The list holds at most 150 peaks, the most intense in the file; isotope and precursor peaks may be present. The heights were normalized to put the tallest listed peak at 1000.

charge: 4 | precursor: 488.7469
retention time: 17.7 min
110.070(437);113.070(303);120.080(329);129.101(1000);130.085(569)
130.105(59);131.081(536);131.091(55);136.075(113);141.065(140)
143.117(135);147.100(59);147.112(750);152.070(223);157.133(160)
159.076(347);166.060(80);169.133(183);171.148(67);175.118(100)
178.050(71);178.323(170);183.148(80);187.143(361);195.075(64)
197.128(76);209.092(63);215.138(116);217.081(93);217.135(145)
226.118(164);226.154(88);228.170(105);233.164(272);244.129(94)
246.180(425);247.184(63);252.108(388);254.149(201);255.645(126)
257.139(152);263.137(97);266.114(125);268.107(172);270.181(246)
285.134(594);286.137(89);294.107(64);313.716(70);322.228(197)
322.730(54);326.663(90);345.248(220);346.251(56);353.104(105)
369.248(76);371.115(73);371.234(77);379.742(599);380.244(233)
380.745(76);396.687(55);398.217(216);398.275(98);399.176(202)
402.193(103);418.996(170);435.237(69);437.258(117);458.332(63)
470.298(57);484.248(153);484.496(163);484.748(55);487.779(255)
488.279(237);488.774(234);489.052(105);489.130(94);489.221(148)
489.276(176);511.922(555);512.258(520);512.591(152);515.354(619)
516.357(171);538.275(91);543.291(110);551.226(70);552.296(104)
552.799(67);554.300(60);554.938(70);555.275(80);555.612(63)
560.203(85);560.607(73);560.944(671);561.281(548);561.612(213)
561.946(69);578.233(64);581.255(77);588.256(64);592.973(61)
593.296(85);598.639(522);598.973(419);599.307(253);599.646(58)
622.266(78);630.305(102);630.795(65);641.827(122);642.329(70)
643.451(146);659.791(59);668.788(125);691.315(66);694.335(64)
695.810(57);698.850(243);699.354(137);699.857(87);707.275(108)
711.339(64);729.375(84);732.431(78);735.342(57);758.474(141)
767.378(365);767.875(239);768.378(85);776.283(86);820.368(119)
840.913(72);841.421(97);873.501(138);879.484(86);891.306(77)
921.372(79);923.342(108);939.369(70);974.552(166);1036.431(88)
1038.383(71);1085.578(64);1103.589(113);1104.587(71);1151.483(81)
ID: unassigned
Precursor neutral mass: 1950.958 Da

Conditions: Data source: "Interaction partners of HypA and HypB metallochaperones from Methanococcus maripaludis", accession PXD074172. The sample derives from Methanococcus maripaludis. Experimental condition: material: Strep-Tactin affinity-purified protein complexes. Digestion protease: trypsin. The mass spectrometer used for acquisition was Orbitrap Fusion Lumos.